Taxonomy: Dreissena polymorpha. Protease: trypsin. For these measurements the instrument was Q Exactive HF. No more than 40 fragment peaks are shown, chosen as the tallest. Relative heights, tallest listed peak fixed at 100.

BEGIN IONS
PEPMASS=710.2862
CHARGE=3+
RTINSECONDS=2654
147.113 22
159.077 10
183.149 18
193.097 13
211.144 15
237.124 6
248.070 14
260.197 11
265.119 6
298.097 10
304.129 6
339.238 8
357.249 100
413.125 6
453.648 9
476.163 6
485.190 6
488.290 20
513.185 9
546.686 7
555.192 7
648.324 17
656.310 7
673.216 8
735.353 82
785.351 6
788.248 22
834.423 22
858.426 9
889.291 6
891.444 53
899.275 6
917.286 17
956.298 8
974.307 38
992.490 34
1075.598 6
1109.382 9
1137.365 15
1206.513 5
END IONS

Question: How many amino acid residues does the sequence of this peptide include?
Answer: Its length is 19 residues.

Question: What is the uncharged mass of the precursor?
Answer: Applying (m/z − 1.00728) × 3 yields 2127.837 Da.

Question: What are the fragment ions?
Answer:
357.249	y3+
735.353	y6+
891.444	y8+
974.307	b9+
992.490	y9+
788.248	b7+
834.423	y7+
147.113	y1+
488.290	y4+
183.149	int(PL-CO)
917.286	b8+
648.324	y5+
1137.365	b10+
211.144	int(PL)
248.070	int(SC(+57.02))
260.197	y2+
298.097	int(C(+57.02)H)
159.077	int(GT)
1109.382	a10+
513.185	b5+
956.298	b9-H2O+
339.238	y3-H2O+
673.216	b6+
485.190	a5+
889.291	a8+
237.124	int(YT-CO)
899.275	b8-H2O+
265.119	int(YT)
413.125	int(HC(+57.02)D)
476.163	int(SC(+57.02)MP)

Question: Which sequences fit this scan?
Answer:
1. GGTC(+57.02)HC(+57.02)DEGYTGVSC(+57.02)MPLK (prob. 90%)

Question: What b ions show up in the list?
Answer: b5, b6, b7, b8, b9 and b10.